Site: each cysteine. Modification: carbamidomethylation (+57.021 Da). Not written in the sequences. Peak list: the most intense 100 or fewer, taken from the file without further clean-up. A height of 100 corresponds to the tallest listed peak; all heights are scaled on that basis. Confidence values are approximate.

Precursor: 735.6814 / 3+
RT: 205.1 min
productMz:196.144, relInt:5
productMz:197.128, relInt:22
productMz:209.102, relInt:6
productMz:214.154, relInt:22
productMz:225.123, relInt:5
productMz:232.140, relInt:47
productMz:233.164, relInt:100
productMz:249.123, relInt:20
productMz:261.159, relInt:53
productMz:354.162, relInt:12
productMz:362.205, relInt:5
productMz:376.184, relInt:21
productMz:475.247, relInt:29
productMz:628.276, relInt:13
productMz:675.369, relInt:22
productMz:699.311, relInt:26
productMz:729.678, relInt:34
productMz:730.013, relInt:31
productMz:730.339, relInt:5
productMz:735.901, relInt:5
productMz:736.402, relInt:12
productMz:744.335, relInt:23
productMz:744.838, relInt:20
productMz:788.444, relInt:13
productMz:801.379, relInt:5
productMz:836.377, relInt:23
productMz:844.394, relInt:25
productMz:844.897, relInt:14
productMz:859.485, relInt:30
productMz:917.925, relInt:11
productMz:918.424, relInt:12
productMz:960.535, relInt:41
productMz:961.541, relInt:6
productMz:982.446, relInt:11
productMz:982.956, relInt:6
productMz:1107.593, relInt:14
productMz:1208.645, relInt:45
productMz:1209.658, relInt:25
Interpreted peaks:
* 232.140 = y2
* 729.678 = parent-H2O+++
* 730.013 = parent-H2O+++ 13C
* 699.311 = y7
* 844.394 = y15++
* 744.335 = y13++
* 836.377 = y8
* 214.154 = a2
* 376.184 = internal LFD
* 744.838 = y13++ 13C
* 844.897 = y15++ 13C
* 628.276 = y6
* 354.162 = b3-NH3
* 918.424 = y16++ 13C
* 917.925 = y16++
* 982.446 = y17++
* 982.956 = y17++ 13C
* 225.123 = b2-NH3
Likeliest peptide: QLEFSLFDFELHASHGDGR
Confidence: 0.90
Formula: C99H141N27O31
Calculated mass: 2204.0287 Da
Precursor error: -2.9 ppm
Cleavages seen: 8 of 18
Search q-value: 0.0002
From protein: oligopeptidase A (prlC, Q88RN3)
Location: 552-570
Species: Pseudomonas putida
Order not shown by the fragments: Q1-L2, S5-L6, F7-L11, S14-D17, G18-R19

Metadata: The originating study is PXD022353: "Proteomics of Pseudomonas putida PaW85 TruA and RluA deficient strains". The biological source of the sample is Pseudomonas putida KT2440. Sample details: strain: PaW85 (KT2440 isogenic); material: whole cells; genotype: wild type; medium: M9 glucose + casamino acids; time: mid-log phase. The peptides come from proteins digested with trypsin. Which instrument? LTQ Orbitrap XL.